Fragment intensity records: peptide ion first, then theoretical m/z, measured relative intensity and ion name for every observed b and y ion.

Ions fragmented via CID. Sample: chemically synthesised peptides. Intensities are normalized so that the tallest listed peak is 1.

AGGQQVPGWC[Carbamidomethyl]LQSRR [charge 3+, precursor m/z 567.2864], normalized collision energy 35
1) 186.09:0.03 (b3)
2) 314.15:0.05 (b4)
3) 331.22:0.01 (y2)
4) 410.22:0.02 (y6^2+)
5) 442.20:0.04 (b5)
6) 503.26:0.03 (y7^2+)
7) 531.77:0.11 (y8^2+)
8) 541.27:0.10 (b6)
9) 546.31:0.10 (y4)
10) 580.29:1.00 (y9^2+)
11) 629.83:0.41 (y10^2+)
12) 638.33:0.02 (b7)
13) 659.39:0.02 (y5)
14) 693.86:0.72 (y11^2+)
15) 695.35:0.07 (b8)
16) 757.89:0.04 (y12^2+)
17) 763.37:0.02 (b14^2+)
18) 786.40:0.09 (y13^2+)
19) 814.91:0.05 (y14^2+)

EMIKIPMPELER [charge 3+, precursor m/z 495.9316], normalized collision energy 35
1) 209.13:0.01 (y3^2+)
2) 304.16:0.02 (y2)
3) 322.17:1.00 (y5^2+)
4) 356.71:0.03 (b6^2+)
5) 387.69:0.04 (y6^2+)
6) 417.25:0.05 (y3)
7) 436.22:0.15 (y7^2+)
8) 470.75:0.02 (b8^2+)
9) 546.29:0.04 (y4)
10) 556.81:0.13 (y9^2+)
11) 613.35:0.06 (y10^2+)
12) 643.34:0.46 (y5)
13) 774.38:0.01 (y6)
14) 843.45:0.02 (b7)

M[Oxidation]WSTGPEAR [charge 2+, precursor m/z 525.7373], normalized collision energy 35
1) 175.12:0.06 (y1)
2) 246.16:0.18 (y2)
3) 315.66:0.06 (y6^2+)
4) 334.12:0.60 (b2)
5) 375.20:0.01 (y3)
6) 421.15:0.23 (b3)
7) 452.22:0.02 (y8^2+)
8) 472.25:0.18 (y4)
9) 579.22:0.05 (b5)
10) 630.32:0.51 (y6)
11) 717.35:1.00 (y7)
12) 805.32:0.08 (b7)
13) 876.36:0.02 (b8)
14) 903.43:0.05 (y8)

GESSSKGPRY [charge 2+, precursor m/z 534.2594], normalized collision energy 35
1) 182.08:0.01 (y1)
2) 187.07:0.07 (b2)
3) 274.10:0.03 (b3)
4) 310.68:0.02 (y5^2+)
5) 354.20:0.05 (y6^2+)
6) 361.14:0.01 (b4)
7) 397.71:0.11 (y7^2+)
8) 435.24:0.16 (y3)
9) 441.23:1.00 (y8^2+)
10) 443.72:0.27 (b9^2+)
11) 448.17:0.05 (b5)
12) 492.26:0.75 (y4)
13) 505.75:0.05 (y9^2+)
14) 576.26:0.04 (b6)
15) 620.35:0.17 (y5)
16) 633.28:0.04 (b7)
17) 707.38:0.16 (y6)
18) 794.42:0.10 (y7)
19) 881.45:0.14 (y8)

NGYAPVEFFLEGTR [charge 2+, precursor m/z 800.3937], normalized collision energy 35
1) 276.17:0.04 (y2)
2) 333.19:0.05 (y3)
3) 335.14:0.32 (b3)
4) 406.17:0.19 (b4)
5) 462.23:0.05 (y4)
6) 575.31:0.06 (y5)
7) 597.81:0.12 (y10^2+)
8) 602.29:0.02 (b6)
9) 633.33:0.19 (y11^2+)
10) 714.86:0.05 (y12^2+)
11) 722.38:0.09 (y6)
12) 731.34:0.03 (b7)
13) 743.37:0.02 (y13^2+)
14) 869.45:0.11 (y7)
15) 878.40:0.02 (b8)
16) 998.49:0.11 (y8)
17) 1025.47:0.02 (b9)
18) 1097.56:0.02 (y9)
19) 1138.56:0.02 (b10)
20) 1194.62:1.00 (y10)
21) 1265.65:0.34 (y11)
22) 1267.60:0.05 (b11)